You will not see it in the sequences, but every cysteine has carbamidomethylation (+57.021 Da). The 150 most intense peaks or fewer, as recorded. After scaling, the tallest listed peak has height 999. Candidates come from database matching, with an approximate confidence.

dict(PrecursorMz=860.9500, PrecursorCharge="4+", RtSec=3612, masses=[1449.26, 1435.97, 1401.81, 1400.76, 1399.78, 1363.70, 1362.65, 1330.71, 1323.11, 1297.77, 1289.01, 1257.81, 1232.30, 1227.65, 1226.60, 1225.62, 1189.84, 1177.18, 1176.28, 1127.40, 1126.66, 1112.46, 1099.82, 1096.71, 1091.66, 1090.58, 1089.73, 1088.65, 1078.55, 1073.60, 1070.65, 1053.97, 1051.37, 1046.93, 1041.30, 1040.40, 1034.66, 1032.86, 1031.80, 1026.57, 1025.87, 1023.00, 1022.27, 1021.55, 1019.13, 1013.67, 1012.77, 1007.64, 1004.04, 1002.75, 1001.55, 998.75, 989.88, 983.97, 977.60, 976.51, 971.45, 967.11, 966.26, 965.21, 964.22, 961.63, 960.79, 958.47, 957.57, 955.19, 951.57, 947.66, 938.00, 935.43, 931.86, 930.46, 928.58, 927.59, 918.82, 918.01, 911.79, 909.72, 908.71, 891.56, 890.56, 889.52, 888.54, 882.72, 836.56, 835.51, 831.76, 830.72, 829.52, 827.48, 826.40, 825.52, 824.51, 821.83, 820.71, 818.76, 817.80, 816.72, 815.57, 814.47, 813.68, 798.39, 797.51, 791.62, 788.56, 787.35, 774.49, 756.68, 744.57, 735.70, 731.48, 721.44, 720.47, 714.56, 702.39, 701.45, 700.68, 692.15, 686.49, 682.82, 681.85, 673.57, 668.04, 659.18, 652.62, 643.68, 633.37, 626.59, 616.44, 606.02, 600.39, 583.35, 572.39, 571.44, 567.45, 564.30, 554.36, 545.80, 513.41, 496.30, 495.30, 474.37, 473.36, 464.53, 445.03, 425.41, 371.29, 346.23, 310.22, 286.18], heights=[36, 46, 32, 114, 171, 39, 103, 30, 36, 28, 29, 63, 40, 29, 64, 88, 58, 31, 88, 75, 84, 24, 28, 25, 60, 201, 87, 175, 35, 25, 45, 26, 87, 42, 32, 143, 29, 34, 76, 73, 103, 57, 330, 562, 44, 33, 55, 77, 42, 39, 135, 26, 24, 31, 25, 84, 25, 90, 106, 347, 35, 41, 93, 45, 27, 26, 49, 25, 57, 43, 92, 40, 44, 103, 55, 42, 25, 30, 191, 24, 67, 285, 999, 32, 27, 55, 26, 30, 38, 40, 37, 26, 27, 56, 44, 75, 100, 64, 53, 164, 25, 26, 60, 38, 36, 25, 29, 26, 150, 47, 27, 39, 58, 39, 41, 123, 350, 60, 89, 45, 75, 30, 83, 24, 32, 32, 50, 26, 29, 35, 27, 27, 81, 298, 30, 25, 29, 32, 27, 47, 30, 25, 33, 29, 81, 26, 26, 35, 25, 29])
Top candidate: FRVVSMDENFHPLNELIPLVYIQDPKGNR
Probability: 0.99
Modifications: none | Molecular formula: C156H242N42O44S | Theoretical neutral mass: 3439.7711 Da | Error: -0.1 ppm | Share of listed intensity explained: 32% | Protein: Alpha-2-macroglobulin (A2M, P01023) | Position in protein: 146-174 | Species: Homo sapiens | Order taken from the database: F1-M6, D7-N9, P12-E15, P18-L19, P25-K26, G27-R29
Peak labels: 346.23 is y3; 571.44 is y5; 686.49 is y6; 700.68 is y12^2; 720.47 is b6; 814.47 is y7; 815.57 is y7 M+1; 908.71 is b15^2; 927.59 is y8; 928.58 is y8 M+1; 965.21 is b16^2; 1021.55 is b17^2; 1040.40 is y18^2; 1078.55 is b9; 1090.58 is y9; 1091.66 is y9 M+1; 1126.66 is b19^2; 1176.28 is b20^2; 1225.62 is b10; 1226.60 is b10 M+1; 1362.65 is b11; 1363.70 is b11 M+1; 1399.78 is y12; 1400.76 is y12 M+1

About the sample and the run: The biological source of the sample is Homo sapiens. Protease used: trypsin. Note that the data were acquired on LTQ Orbitrap Velos with CID fragmentation. Expect fragment mass errors of up to 0.5 m/z.